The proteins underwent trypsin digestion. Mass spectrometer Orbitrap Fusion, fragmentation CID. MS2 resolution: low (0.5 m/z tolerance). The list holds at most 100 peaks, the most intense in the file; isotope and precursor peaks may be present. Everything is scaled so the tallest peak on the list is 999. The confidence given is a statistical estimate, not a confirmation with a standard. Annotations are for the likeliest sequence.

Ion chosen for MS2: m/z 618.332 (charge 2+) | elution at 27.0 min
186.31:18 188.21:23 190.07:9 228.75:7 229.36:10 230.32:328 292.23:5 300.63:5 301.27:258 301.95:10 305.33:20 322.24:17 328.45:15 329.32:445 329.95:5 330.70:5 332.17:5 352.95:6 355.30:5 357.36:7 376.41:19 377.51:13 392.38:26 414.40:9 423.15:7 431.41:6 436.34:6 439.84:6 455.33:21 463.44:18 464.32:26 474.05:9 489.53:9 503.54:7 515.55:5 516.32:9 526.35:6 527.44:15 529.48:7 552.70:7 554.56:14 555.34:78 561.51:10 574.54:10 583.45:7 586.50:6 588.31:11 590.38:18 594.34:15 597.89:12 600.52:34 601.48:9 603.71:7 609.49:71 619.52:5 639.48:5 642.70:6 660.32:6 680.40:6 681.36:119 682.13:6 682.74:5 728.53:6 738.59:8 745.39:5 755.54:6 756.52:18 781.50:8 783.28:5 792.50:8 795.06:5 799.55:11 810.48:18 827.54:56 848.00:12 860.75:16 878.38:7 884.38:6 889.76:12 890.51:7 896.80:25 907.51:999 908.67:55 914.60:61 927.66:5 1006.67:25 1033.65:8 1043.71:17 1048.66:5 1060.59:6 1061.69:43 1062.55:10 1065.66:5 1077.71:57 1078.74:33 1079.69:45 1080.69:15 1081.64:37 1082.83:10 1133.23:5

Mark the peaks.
[(681.36, "y6"), (907.51, "y8 +PE"), (329.32, "b1 +(+229.16)-V"), (555.34, "b3 +PE"), (827.54, "b6 +SNA"), (914.60, "b7 +S"), (1061.69, "b8 +F"), (305.33, "y2-NH3"), (392.38, "y3-NH3"), (301.27, "a1"), (609.49, "p-H2O++"), (908.67, "y8 13C"), (1062.55, "b8 13C")]

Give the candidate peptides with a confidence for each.
(+229.16)-VPESNASFR - near certain, 99%

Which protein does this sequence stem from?
A-kinase anchor protein 6 (Akap6, Q2VEB4), residues 1708 to 1716.